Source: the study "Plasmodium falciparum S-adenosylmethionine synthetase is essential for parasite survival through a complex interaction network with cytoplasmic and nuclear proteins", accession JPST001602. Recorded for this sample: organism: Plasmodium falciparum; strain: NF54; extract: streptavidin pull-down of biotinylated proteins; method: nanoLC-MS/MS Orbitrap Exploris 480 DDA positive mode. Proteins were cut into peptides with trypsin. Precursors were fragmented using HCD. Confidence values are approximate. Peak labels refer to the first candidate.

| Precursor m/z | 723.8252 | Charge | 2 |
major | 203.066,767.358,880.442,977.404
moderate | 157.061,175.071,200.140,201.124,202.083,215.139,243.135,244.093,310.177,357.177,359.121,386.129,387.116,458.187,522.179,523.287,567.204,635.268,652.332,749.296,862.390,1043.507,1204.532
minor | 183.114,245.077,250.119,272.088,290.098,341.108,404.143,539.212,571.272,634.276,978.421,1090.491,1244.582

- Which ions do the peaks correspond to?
  a2: 175.071
internal SN: 202.083
b2: 203.066
internal EN: 244.093
internal DE: 245.077
b3-18: 272.088
b3: 290.098
y2: 310.177
internal DEN-18: 341.108
internal DEN: 359.121
b4-18: 386.129
b4-17: 387.116
b4: 404.143
internal DENV: 458.187
y4: 523.287
a5: 539.212
b5: 567.204
y5: 652.332
y6: 767.358
y7: 880.442
y8: 1043.507
y10: 1244.582

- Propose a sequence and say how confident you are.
  SDSNYIDENVYK (0.99)